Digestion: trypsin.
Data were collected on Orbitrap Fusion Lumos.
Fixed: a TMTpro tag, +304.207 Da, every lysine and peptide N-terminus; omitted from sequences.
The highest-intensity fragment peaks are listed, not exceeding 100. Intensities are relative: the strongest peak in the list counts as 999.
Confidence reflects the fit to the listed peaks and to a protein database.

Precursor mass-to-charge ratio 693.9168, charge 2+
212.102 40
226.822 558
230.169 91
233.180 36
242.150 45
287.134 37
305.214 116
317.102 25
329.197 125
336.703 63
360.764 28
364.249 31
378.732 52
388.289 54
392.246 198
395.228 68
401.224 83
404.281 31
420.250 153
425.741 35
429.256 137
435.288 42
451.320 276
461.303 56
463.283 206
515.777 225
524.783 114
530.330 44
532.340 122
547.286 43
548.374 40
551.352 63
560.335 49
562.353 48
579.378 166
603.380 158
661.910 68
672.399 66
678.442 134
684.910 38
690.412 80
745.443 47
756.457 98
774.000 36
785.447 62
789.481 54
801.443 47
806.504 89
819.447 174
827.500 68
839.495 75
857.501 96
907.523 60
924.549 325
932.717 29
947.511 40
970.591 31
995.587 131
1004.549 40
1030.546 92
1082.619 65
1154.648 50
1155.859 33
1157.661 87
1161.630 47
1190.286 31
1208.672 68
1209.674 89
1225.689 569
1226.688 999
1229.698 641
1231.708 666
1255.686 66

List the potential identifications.
SAPPVTLLER
Confidence in the match: 99%
Alternative assignments: n/a

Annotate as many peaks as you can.
y4 530.330 | y7 827.500 | y8 924.549 | y9 995.587 | b1 392.246 | b2 463.283 | b3 560.335 | b5 756.457 | b6 857.501 | b7 970.591 | y2-NH3 287.134 | y8-NH3 907.523 | b6-H2O 839.495 | a1 364.249 | a2 435.288 | a3 532.340 | precursor-H2O 2+ 684.910 | tag ion 305.214
Apparently also in the isolation window: GVAASEQTLIQVQK (3+, m/z 694.08): y1 451.320 | b2 461.303 | y2 579.378 | b4 603.380 | y3 678.442 | b5 690.412 | y4 806.504 | b6 819.447 | b7 947.511